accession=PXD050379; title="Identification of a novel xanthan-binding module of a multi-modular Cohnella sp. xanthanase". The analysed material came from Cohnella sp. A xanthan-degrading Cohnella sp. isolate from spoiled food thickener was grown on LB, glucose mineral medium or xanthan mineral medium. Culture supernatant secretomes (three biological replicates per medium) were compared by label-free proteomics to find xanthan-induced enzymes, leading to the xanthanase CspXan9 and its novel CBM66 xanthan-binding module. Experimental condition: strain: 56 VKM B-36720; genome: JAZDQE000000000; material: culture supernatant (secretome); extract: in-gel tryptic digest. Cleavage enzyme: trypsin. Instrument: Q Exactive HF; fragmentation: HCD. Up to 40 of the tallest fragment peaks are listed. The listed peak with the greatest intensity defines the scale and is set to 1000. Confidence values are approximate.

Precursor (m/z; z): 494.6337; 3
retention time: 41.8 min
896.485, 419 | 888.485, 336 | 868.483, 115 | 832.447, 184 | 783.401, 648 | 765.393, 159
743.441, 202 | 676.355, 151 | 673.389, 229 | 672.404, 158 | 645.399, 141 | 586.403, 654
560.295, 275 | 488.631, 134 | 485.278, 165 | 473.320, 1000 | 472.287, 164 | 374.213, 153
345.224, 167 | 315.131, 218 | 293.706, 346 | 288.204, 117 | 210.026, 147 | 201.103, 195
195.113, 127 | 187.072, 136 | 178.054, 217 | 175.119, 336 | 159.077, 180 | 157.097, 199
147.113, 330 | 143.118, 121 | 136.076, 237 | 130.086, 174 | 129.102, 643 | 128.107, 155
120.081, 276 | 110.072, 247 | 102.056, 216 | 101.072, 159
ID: ELRPETGLLGIRK 0.90
Modified residues: none
Precursor error: +4.5 ppm
Matched intensity: 46%
Cleavages seen: 4 of 12
Precursor neutral mass: 1480.879 Da
Order not shown by the fragments: E1-G7, G10-R12
Assignments: a1 102.056, y1-H2O 129.102, y1-NH3 130.086, y1 147.113, y5 2+ 293.706, y4 473.320, prec-H2O 3+ 488.631, y5 586.403, b7-H2O 765.393, b7 783.401, b8 896.485